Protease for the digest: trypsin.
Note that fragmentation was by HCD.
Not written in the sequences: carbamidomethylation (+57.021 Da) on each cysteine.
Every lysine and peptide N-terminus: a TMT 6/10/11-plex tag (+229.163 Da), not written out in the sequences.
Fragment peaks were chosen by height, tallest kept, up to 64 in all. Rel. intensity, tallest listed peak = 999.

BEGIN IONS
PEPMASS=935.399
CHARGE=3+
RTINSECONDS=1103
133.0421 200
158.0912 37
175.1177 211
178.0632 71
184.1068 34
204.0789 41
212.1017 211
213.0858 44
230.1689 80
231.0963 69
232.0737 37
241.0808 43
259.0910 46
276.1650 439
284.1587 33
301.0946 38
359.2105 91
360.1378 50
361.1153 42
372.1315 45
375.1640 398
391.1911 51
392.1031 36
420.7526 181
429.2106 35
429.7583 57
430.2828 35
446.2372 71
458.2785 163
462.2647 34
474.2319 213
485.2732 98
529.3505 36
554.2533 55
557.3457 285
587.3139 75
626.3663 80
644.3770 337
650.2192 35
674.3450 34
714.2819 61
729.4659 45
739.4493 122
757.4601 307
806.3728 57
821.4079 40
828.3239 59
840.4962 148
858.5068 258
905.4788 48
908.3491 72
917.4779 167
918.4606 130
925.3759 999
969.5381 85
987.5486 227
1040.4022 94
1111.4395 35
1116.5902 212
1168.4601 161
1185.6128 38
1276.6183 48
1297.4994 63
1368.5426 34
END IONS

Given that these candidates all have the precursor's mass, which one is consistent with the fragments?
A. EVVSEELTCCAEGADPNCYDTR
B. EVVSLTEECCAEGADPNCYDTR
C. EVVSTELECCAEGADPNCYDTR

Candidate B, EVVSLTEECCAEGADPNCYDTR. Ion matches (b and y): 18 for A, 21 for B and 19 for C.

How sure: confident, 99%
Peaks accounted for:
ion	m/z
imm C(cam)	133.0421
y(1)-NH3	158.0912
y(1)	175.1177
PN-CO internal	184.1068
CA-CO internal	204.0789
PN internal	212.1017
DP internal	213.0858
cleaved tag	230.1689
TE internal	231.0963
CA internal	232.0737
EE-H2O internal	241.0808
EE internal	259.0910
y(2)	276.1650
b(1)	359.2105
TEE internal	360.1378
CAE internal	361.1153
PNC internal	372.1315
y(3)	391.1911
CCA internal	392.1031
a(2)	430.2828
b(2)	458.2785
a(3)	529.3505
y(4)	554.2533
b(3)	557.3457
b(4)-H2O	626.3663
b(4)	644.3770
PNCYD internal	650.2192
y(5)	714.2819
a(5)	729.4659
b(5)-H2O	739.4493
b(5)	757.4601
y(6)	828.3239
b(6)-H2O	840.4962
b(6)	858.5068
y(7)-NH3	908.3491
y(7)	925.3759
b(7)-H2O	969.5381
b(7)	987.5486
y(8)	1040.4022
y(9)	1111.4395
b(8)	1116.5902
y(10)	1168.4601
b(9)	1276.6183
y(11)	1297.4994
y(12)	1368.5426